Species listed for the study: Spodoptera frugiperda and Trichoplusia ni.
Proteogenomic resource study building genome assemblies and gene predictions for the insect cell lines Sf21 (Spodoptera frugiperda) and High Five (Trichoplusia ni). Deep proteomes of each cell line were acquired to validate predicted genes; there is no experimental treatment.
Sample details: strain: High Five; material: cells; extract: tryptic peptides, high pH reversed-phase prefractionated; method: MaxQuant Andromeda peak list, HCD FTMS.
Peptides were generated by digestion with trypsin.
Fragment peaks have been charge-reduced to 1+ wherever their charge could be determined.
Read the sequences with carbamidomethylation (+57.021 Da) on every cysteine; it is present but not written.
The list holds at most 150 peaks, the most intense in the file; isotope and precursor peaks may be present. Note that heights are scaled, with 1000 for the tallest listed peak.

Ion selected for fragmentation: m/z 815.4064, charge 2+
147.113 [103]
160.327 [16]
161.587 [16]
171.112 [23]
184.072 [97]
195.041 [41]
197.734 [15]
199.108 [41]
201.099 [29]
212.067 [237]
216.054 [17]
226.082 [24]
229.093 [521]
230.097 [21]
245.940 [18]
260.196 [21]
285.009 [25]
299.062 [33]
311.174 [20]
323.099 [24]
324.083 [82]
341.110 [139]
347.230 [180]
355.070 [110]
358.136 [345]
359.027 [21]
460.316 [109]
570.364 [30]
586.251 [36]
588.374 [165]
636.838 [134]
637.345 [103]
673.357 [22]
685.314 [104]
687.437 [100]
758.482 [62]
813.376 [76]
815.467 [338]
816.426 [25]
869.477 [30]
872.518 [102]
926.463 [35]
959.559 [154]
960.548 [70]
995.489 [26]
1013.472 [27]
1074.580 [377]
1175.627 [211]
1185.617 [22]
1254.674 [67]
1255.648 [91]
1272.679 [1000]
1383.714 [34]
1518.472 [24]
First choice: NNEPTN[+0.9840]SNAVQISIK
Confidence: 0.95
Close rivals: nothing close
Modifications: deamidation on N6 | Calculated monoisotopic mass: 1628.8006 Da | Precursor error: -1.4 ppm | Protein: Immunoglobulin-binding protein 1 (LOC113496598, A0A7E5VU46) | Location: 33-47 | Order not fixed by the main ion series: none
Ion assignments: 1272.68 = y12; 229.09 = b2; 1074.58 = y10; 358.14 = b3; 212.07 = b2-NH3; 1175.63 = y11; 347.23 = y3; 588.37 = y5; 959.56 = y9; 341.11 = b3-NH3; 636.84 = y12^2; 460.32 = y4; 147.11 = y1; 637.35 = y12^2 13C; 872.52 = y8; 687.44 = y6; 1255.65 = y12-NH3; 1254.67 = y12-H2O; 758.48 = y7; 199.11 = internal-PT; 586.25 = internal-PTN[+0.9840]SNA; 1383.71 = y13-H2O; 570.36 = y5-H2O; 201.10 = a2; 171.11 = internal-AV; 260.20 = y2; 230.10 = b2 13C